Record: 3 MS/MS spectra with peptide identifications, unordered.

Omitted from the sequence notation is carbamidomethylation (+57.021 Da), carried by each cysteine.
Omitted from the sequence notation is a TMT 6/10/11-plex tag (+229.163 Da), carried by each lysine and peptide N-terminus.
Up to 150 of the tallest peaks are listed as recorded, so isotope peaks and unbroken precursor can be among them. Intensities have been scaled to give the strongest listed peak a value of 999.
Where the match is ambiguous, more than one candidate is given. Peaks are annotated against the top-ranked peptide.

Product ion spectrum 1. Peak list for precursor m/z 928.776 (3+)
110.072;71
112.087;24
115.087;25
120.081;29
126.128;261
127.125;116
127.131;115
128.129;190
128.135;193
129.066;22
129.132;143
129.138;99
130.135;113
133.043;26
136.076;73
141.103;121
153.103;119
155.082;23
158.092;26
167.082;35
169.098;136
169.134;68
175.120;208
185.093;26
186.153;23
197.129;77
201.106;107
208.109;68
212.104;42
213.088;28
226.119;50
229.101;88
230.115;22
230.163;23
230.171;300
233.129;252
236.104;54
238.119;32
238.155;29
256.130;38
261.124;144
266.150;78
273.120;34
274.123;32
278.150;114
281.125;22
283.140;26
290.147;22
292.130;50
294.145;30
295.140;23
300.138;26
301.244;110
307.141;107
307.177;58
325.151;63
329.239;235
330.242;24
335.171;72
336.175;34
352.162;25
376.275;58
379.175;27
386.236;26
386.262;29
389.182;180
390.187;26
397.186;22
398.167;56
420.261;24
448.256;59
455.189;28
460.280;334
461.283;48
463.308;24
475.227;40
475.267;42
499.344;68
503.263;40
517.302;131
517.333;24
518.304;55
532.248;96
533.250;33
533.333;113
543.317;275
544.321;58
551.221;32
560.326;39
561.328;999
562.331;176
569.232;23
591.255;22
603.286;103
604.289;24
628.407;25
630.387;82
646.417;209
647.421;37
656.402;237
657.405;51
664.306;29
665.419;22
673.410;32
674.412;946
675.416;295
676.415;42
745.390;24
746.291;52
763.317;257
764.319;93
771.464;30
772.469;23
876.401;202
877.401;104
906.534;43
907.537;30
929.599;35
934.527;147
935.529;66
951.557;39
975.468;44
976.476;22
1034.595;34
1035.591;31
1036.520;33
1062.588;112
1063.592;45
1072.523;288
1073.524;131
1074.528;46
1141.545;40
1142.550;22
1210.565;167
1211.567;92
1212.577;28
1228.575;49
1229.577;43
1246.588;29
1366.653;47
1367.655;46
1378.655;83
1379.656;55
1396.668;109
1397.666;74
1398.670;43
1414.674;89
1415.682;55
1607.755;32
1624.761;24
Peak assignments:
y1: 175.120
y2: 290.147
y4: 475.227
y4 2+: 238.119
y5: 532.248
y6: 603.286
y7: 763.317
y8: 876.401
y9: 975.468
y10: 1072.523
b1: 329.239
b2: 460.280
b3: 561.328
b4: 674.412
b5: 771.464
b6: 934.527
b7: 1062.588
y1-NH3: 158.092
y2-NH3: 273.120
y7-NH3: 746.291
y11-H3PO4: 1141.545
y14-H3PO4: 1396.668
y16-H3PO4: 1624.761
b3-H2O: 543.317
b4-H2O: 656.402
a1: 301.244
a3: 533.333
a4: 646.417
a6: 906.534
a7: 1034.595
internal AG: 129.066
internal PA-CO: 141.103
internal PA: 169.098
internal PV-CO: 169.134
internal PV: 197.129
internal PM-CO: 201.106
internal QP: 226.119
internal PM: 229.101
internal PY-CO: 233.129
internal PAS: 256.130
internal PY: 261.124
internal IC: 274.123
internal YQ: 292.130
internal MPA: 300.138
internal PYQ: 389.182
internal PMPA: 397.186
R-NH3 immonium: 112.087
C(cam) immonium: 133.043
Y immonium: 136.076
cleaved tag: 230.171
tag reporter: 126.128
tag reporter: 127.125
tag reporter: 127.131
tag reporter: 128.129
tag reporter: 128.135
tag reporter: 129.132
tag reporter: 129.138
tag reporter: 130.135
b1 M+1: 330.242
internal PYQ M+1: 390.187
b2 M+1: 461.283
y5 M+1: 533.250
b3-H2O M+1: 544.321
b3 M+1: 562.331
y6 M+1: 604.289
a4 M+1: 647.421
b4-H2O M+1: 657.405
b4 M+1: 675.416
b4 M+2: 676.415
y7 M+1: 764.319
b5 M+1: 772.469
y8 M+1: 877.401
a6 M+1: 907.537
b6 M+1: 935.529
y9 M+1: 976.476
a7 M+1: 1035.591
b7 M+1: 1063.592
y10 M+1: 1073.524
y10 M+2: 1074.528
y11-H3PO4 M+1: 1142.550
y14-H3PO4 M+1: 1397.666
y14-H3PO4 M+2: 1398.670
Rank 1: VMTIPYQPMPASS[Phospho]PVICAGGQDR
How sure: 95%
Other possibilities: VMTIPYQPMPAS[Phospho]SPVICAGGQDR 5%
The fragments leave the site open.
Organism: Mus musculus

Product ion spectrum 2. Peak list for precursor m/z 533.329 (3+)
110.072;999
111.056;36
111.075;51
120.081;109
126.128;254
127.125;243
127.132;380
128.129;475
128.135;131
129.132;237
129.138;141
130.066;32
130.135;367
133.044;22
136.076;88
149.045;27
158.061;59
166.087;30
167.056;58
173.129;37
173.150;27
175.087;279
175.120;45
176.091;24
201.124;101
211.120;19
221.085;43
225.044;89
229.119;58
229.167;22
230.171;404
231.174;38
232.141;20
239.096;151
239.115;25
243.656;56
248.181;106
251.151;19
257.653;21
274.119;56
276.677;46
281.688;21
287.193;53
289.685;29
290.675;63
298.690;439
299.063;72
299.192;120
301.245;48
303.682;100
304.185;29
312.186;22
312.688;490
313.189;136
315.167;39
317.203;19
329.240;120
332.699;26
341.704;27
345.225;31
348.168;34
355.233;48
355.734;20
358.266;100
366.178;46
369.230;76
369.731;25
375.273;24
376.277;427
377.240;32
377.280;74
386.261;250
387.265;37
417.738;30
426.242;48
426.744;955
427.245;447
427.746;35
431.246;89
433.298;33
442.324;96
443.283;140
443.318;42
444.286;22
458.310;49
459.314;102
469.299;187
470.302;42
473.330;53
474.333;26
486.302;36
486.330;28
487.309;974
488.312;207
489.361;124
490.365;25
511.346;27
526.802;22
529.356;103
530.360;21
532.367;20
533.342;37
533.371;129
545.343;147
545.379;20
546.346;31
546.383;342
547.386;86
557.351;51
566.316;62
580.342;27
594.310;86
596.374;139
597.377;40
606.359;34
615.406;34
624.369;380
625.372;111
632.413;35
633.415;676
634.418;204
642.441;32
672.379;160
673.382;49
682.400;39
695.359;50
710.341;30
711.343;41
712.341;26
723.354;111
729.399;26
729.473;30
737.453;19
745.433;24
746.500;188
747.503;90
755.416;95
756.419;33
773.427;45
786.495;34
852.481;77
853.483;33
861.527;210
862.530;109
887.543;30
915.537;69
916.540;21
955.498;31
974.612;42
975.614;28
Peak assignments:
y1: 376.277
y2: 489.361
y3: 546.383
y4: 633.415
y5: 746.500
y6: 861.527
y7: 974.612
b1: 287.193
b2: 386.261
b3: 487.309
b4: 624.369
b4 2+: 312.688
b5: 737.453
b5 2+: 369.230
b6: 852.481
b6 2+: 426.744
b8 2+: 526.802
y3-NH3: 529.356
y4-H2O: 615.406
y5-NH3: 729.473
b3-H2O: 469.299
b4-H2O: 606.359
b4-H2O 2+: 303.682
b6-H2O 2+: 417.738
a2: 358.266
a3: 459.314
a4: 596.374
internal VT-CO: 173.129
internal VT: 201.124
internal TH-CO: 211.120
internal LN[Deamidated]: 229.119
internal TH: 239.115
internal HL: 251.151
internal HLN[Deamidated]: 366.178
H immonium: 110.072
cleaved tag: 230.171
tag reporter: 126.128
tag reporter: 127.125
tag reporter: 127.132
tag reporter: 128.129
tag reporter: 128.135
tag reporter: 129.132
tag reporter: 129.138
tag reporter: 130.135
H immonium M+1: 111.075
cleaved tag M+1: 231.174
b4-H2O 2+ M+1: 304.185
b4 2+ M+1: 313.189
b5 2+ M+1: 369.731
y1 M+1: 377.280
b2 M+1: 387.265
b6 2+ M+1: 427.245
b6 2+ M+2: 427.746
b3-H2O M+1: 470.302
b3 M+1: 488.312
y2 M+1: 490.365
y3-NH3 M+1: 530.360
y3 M+1: 547.386
a4 M+1: 597.377
b4 M+1: 625.372
y4 M+1: 634.418
y5 M+1: 747.503
b6 M+1: 853.483
y6 M+1: 862.530
y7 M+1: 975.614
Rank 1: GVTHLN[Deamidated]ISGLK
How sure: 99%
Organism: Mus musculus

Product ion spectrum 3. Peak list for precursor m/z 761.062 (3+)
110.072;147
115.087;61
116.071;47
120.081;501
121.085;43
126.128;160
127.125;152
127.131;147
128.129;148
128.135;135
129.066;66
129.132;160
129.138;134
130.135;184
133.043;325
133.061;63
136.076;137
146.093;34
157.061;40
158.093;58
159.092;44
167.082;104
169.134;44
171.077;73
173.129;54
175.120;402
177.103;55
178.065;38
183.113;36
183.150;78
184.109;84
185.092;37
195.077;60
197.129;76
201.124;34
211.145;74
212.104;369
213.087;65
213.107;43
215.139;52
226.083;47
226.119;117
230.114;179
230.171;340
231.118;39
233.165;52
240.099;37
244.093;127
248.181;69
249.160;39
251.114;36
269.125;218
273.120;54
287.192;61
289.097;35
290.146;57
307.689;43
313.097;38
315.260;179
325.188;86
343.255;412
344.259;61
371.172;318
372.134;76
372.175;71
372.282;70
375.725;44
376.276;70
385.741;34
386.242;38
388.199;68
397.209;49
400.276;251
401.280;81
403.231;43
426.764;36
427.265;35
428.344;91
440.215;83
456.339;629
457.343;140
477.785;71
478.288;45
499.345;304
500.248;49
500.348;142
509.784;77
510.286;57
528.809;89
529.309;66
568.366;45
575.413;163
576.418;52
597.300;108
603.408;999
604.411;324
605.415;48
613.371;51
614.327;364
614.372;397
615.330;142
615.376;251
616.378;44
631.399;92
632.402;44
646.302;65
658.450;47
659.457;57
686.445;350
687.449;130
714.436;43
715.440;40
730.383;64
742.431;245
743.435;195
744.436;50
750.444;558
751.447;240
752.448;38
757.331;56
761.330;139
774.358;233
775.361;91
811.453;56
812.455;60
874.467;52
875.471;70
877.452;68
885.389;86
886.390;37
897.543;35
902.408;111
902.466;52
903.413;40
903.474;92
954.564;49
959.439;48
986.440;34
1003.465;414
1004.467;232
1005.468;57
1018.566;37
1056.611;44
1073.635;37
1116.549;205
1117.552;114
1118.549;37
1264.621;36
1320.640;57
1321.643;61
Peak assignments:
y1: 175.120
y2: 290.146
y3: 403.231
y5: 614.327
y6: 774.358
y8: 1003.465
y9: 1116.549
y11: 1320.640
b1: 343.255
b2: 456.339
b3: 603.408
b4: 750.444
b7: 1018.566
y1-NH3: 158.093
y2-NH3: 273.120
y4-NH3: 500.248
y5-NH3: 597.300
y6-NH3: 757.331
y7-NH3: 885.389
y8-NH3: 986.440
b4-CH4SO: 686.445
b6-CH4SO: 897.543
b7-CH4SO: 954.564
a1: 315.260
a2: 428.344
a3: 575.413
internal PN-CO: 184.109
internal IT-H2O: 197.129
internal PN: 212.104
internal IT: 215.139
internal TQ: 230.114
internal PNG: 269.125
internal QC: 289.097
internal PNL: 325.188
internal CPN: 372.134
internal PNLN[Deamidated]: 440.215
F immonium: 120.081
C(cam) immonium: 133.043
cleaved tag: 230.171
tag reporter: 126.128
tag reporter: 127.125
tag reporter: 127.131
tag reporter: 128.129
tag reporter: 128.135
tag reporter: 129.132
tag reporter: 129.138
tag reporter: 130.135
F immonium M+1: 121.085
internal PN M+1: 213.107
internal TQ M+1: 231.118
b1 M+1: 344.259
b2 M+1: 457.343
a3 M+1: 576.418
b3 M+1: 604.411
b3 M+2: 605.415
y5 M+1: 615.330
b4-CH4SO M+1: 687.449
b4 M+1: 751.447
b4 M+2: 752.448
y6 M+1: 775.361
y7-NH3 M+1: 886.390
y8 M+1: 1004.467
y8 M+2: 1005.468
y9 M+1: 1117.552
y9 M+2: 1118.549
y11 M+1: 1321.643
Rank 1: IIFM[Oxidation]PNGFITQCPNLN[Deamidated]R
How sure: 99%
Organism: Mus musculus

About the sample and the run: Organism: Mus musculus.